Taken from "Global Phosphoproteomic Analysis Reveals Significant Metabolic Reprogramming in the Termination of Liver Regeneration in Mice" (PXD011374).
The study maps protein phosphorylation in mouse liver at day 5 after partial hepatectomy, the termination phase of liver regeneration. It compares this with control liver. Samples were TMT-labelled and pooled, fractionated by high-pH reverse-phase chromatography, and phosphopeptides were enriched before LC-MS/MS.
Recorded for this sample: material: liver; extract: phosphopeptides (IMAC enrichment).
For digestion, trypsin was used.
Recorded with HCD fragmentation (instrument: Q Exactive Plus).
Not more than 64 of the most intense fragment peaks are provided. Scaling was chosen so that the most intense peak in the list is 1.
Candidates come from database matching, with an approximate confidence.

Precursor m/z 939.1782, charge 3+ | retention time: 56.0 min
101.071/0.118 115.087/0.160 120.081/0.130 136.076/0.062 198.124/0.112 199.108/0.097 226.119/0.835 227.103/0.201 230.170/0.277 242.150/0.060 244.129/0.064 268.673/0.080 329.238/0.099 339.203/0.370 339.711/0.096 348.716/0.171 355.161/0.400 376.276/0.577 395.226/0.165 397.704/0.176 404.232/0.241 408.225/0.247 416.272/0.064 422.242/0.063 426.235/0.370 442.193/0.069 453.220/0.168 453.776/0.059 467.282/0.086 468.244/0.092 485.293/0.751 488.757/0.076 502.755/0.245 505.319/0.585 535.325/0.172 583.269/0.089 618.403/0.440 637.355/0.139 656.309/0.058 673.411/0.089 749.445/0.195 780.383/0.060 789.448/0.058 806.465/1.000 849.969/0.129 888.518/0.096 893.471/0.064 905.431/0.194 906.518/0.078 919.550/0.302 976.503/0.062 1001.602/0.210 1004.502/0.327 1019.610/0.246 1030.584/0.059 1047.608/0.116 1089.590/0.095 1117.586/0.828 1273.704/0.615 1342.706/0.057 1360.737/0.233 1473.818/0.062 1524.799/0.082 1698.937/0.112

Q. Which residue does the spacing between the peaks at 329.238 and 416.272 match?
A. A gap of 87.034 fits serine (S), residue mass 87.032.

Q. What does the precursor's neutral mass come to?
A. A neutral mass of 2814.513 Da follows from (m/z − 1.00728) × 3.

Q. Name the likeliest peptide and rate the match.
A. [TMT6plex]-VSS[Phospho]PPQVLPQLSPEQLGMIEK[TMT6plex]
Assignment confidence: 98%

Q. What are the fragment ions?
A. 376.276 y1 | 505.319 y2 | 618.403 y3 | 749.445 y4 | 806.465 y5 | 919.550 y6 | 1047.608 y7 | 1273.704 y9 | 637.355 y9(2+) | 1360.737 y10 | 1473.818 y11 | 1698.937 y13 | 849.969 y13(2+) | 906.518 y14(2+) | 329.238 b1 | 416.272 b2 | 583.269 b3 | 905.431 b6 | 1004.502 b7 | 1117.586 b8 | 1342.706 b10 | 395.226 y5-NH3(2+) | 1030.584 y7-NH3 | 485.293 b3-H3PO4 | 1019.610 b8-H3PO4 | 1524.799 b12-H2O | 976.503 a7 | 1089.590 a8 | 198.124 int PQ-CO | 199.108 int PE-CO | 226.119 int PQ | 227.103 int PE | 242.150 int QL | 339.203 int LPQ | 355.161 int PEQ | 422.242 int PPQV | 426.235 int PQLS | 442.193 int SPEQ | 468.244 int PEQL | 535.325 int PPQVL | 656.309 int PEQLGM | 101.071 immonium Q | 230.170 intact tag

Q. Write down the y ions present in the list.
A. y1, y2, y3, y4, y5, y6, y7, y9, y10, y11, y13 and y14.

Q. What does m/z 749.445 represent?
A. The identity of the m/z 749.445 peak is y4: the last 4 residues (MIEK), charge 1+.